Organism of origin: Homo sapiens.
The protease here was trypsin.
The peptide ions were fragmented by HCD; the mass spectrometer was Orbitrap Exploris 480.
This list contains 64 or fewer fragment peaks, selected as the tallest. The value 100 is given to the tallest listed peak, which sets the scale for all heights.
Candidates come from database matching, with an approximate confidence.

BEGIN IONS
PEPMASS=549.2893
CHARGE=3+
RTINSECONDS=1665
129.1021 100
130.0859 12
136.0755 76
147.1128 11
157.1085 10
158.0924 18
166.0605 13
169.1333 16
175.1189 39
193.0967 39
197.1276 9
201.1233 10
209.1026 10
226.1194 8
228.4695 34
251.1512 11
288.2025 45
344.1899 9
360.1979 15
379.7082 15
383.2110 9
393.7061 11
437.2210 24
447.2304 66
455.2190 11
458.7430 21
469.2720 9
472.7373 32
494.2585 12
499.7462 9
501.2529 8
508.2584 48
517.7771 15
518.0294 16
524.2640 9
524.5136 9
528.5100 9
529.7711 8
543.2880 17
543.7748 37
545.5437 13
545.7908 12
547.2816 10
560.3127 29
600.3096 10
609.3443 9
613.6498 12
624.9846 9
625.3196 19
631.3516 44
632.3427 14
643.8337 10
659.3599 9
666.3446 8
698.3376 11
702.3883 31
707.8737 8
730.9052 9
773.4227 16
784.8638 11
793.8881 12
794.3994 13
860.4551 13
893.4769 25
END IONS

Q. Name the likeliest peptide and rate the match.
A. RREMAAASAAAISGAGR
Match probability: 99%

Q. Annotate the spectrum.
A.
mz,ion
157.11,b2^2
158.09,y1-NH3
175.12,y1
201.12,int(IS)
360.20,y4
393.71,b7^2
437.22,b8^2
447.23,y5
472.74,b9^2
499.75,b10-NH3^2
508.26,b10^2
543.29,parent-H2O^3
543.77,b11^2
560.31,y6
600.31,b12^2
631.35,y7
643.83,b13^2
698.34,b6-NH3
702.39,y8
707.87,b15^2
773.42,y9
860.46,y10

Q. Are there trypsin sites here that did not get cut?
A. Uncut after R1 and R2; total 2.